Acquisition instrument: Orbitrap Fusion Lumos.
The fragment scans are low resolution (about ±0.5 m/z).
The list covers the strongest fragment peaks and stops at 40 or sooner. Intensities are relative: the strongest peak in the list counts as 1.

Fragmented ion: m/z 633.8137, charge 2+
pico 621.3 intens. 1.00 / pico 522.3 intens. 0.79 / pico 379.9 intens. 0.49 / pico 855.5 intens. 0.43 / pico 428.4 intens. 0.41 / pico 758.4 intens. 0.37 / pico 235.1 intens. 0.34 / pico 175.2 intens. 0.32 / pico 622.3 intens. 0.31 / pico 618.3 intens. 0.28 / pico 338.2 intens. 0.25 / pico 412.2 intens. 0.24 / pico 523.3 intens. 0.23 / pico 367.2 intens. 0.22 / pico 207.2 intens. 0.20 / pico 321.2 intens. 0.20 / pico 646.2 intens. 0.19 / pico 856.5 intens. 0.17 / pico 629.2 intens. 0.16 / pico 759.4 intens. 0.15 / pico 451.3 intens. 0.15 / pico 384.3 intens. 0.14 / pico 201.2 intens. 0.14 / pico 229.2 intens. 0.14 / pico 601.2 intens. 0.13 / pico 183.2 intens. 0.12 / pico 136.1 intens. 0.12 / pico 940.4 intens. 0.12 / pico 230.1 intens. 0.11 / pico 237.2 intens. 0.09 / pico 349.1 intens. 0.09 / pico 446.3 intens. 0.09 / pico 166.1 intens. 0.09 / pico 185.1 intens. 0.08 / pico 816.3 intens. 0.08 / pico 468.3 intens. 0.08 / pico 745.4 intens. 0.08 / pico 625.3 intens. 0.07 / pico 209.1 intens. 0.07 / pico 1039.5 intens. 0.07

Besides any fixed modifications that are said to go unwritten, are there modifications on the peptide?
Yes. What should be reported: ammonia loss on the N-terminus.

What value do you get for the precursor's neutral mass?
First m/z − 1.00728, then × 2: 1265.613 Da.

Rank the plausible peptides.
- (-17.03)-QADNPHVALYR - firm

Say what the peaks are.
175.2  y1 +R
338.2  y2 +Y
451.3  y3 +L
522.3  y4 +A
621.3  y5 +V
758.4  y6 +H
379.9  y6^2
855.5  y7 +P
428.4  y7^2
183.2  b2 +(-17.03)-QA
412.2  b4 +DN
646.2  b6 +PH
745.4  b7 +V
816.3  b8 +A
321.2  y2-17
166.1  b2-17
629.2  b6-17
618.3  a6
136.1  Y immonium
523.3  y4 M+1
622.3  y5 M+1
759.4  y6 M+1
856.5  y7 M+1

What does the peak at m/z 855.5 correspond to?
m/z 855.5 is y7: the last 7 residues (PHVALYR), charge 1+.

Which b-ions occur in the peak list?
b2, b4, b6, b7 and b8.

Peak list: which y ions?
y1, y2, y3, y4, y5, y6 and y7.

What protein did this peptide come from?
Hypoxia up-regulated protein 1 (Hyou1, Q9JKR6), residues 107 to 117.